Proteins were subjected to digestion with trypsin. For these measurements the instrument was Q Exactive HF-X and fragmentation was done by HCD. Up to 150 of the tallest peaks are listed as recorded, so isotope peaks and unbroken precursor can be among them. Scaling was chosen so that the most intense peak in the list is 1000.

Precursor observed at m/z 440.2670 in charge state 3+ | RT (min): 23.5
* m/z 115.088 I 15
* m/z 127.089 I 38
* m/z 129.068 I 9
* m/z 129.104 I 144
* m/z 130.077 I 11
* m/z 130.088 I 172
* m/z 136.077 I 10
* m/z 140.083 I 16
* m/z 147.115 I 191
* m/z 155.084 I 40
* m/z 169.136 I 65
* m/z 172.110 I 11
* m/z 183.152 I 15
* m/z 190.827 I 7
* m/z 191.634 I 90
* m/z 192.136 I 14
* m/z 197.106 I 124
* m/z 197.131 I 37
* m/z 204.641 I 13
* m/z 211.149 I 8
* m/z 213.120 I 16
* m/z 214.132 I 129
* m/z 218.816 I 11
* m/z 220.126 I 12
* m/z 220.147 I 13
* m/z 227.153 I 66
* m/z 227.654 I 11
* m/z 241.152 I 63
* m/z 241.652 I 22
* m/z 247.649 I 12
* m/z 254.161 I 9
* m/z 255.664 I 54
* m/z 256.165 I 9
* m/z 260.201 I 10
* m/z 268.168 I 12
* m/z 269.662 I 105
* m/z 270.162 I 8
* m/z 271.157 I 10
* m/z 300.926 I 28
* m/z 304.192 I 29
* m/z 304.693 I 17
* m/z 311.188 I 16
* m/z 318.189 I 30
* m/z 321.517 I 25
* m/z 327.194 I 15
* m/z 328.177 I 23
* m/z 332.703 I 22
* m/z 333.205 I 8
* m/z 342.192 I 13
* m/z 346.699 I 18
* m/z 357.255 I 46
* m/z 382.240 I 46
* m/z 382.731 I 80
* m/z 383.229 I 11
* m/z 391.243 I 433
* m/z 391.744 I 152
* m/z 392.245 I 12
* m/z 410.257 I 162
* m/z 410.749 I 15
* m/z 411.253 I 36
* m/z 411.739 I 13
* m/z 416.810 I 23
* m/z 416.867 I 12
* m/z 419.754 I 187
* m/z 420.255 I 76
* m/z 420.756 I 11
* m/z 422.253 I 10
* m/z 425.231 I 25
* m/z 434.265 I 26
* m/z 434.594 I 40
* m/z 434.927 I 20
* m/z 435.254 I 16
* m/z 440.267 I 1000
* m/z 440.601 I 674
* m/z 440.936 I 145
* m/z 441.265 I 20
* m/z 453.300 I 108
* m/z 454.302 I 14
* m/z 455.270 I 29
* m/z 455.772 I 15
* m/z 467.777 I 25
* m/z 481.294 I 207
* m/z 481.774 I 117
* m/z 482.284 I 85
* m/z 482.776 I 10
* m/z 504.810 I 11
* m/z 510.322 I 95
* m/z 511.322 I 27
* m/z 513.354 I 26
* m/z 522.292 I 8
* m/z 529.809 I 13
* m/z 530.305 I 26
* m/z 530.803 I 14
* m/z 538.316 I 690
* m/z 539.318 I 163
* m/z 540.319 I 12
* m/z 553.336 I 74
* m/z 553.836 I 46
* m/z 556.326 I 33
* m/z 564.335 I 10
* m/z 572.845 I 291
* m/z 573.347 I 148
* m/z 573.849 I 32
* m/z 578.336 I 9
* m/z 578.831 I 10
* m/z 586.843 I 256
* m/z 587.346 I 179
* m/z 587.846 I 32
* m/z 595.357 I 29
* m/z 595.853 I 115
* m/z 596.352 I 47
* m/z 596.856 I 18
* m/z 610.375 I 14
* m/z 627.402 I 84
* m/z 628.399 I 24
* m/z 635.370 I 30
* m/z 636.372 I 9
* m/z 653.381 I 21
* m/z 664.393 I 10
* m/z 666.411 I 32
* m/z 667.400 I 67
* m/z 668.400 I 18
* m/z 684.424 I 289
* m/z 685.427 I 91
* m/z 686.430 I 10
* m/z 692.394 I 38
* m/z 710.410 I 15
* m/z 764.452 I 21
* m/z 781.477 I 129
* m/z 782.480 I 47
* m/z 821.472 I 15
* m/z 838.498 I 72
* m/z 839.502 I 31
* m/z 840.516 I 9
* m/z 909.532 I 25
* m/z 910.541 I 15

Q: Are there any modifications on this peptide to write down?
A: None.

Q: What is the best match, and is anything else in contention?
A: GRPVAGPGNRPLK
Assignment confidence: confident, 99%

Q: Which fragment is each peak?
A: internal GP-CO 127.09, internal AG 129.07, y1-H2O+ 129.10, y1-NH3+ 130.09, y1+ 147.12, internal GP 155.08, internal PV-CO 169.14, internal PL-CO 183.15, b2-NH3+ 197.11, internal PV 197.13, internal PL 211.15, b2+ 214.13, b5++ 241.15, b5++ M+1 241.65, y2+ 260.20, internal PVA 268.17, b6++ 269.66, b6++ M+1 270.16, internal NR 271.16, b3+ 311.19, b7++ 318.19, internal GNR 328.18, b8++ 346.70, y3+ 357.26, y7-NH3++ 382.73, y7-NH3++ M+1 383.23, y7++ 391.24, y7++ M+1 391.74, y7++ M+2 392.25, b4+ 410.26, y8++ 419.75, y8++ M+1 420.26, y8++ M+2 420.76, internal PGNR 425.23, precursor-H2O+++ 434.27, precursor-NH3+++ 434.59, precursor-NH3+++ M+1 434.93, precursor+++ 440.27, precursor+++ M+1 440.60, precursor+++ M+2 440.94, a5+ 453.30, a5+ M+1 454.30, y9++ 455.27, y9++ M+1 455.77, b5+ 481.29, b10++ 481.77, y10++ 504.81, a6+ 510.32, a6+ M+1 511.32, y4+ 513.35, b11++ 530.31, b11++ M+1 530.80, b6+ 538.32, b6+ M+1 539.32, b6+ M+2 540.32, y11++ 553.34, y11++ M+1 553.84, b12-NH3++ 578.34, b12++ 586.84, b12++ M+1 587.35, b12++ M+2 587.85, y5-NH3+ 610.38, y5+ 627.40, b7+ 635.37, b7+ M+1 636.37, a8+ 664.39, y6-NH3+ 667.40, y6-NH3+ M+1 668.40, y6+ 684.42, y6+ M+1 685.43, y6+ M+2 686.43, b8+ 692.39, y7-NH3+ 764.45, y7+ 781.48, y7+ M+1 782.48, y8-NH3+ 821.47, y8+ 838.50, y8+ M+1 839.50, y9+ 909.53, y9+ M+1 910.54